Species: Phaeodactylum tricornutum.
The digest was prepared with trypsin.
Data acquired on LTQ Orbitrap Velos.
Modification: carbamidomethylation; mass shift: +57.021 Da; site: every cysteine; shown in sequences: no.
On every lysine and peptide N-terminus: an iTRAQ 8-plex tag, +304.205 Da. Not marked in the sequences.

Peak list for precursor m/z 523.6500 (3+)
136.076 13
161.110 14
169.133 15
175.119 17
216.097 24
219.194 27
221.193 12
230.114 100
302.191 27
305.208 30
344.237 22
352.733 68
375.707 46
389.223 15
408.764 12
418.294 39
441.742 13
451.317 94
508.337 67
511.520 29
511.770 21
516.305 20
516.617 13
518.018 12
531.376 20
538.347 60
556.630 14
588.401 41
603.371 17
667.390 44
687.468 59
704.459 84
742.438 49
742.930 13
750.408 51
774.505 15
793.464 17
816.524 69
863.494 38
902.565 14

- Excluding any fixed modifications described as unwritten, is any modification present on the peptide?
  None to report.

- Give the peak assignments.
  y1 +K = 451.317 | y2 +S = 538.347 | y3 +E = 667.390 | y5^2 +SQ = 441.742 | b1 +I = 418.294 | b2 +L = 531.376 | b3 +G = 588.401 | b4 +V = 687.468 | b5 +S = 774.505 | b6 +Q = 902.565 | y4-H2O^2 = 389.223

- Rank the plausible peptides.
  ILGVSQESK
Reliability: 99%

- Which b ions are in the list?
  b1, b2, b3, b4, b5 and b6.

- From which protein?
  dolichyl-diphosphooligosaccharide--protein glycotransferase (PHATRDRAFT_55198, B7GE39), residues 703 to 711.

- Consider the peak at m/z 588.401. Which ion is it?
  For m/z 588.401, the assignment is b3: the first 3 residues (ILG), charge 1+.

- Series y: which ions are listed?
  y1, y2, y3 and y5.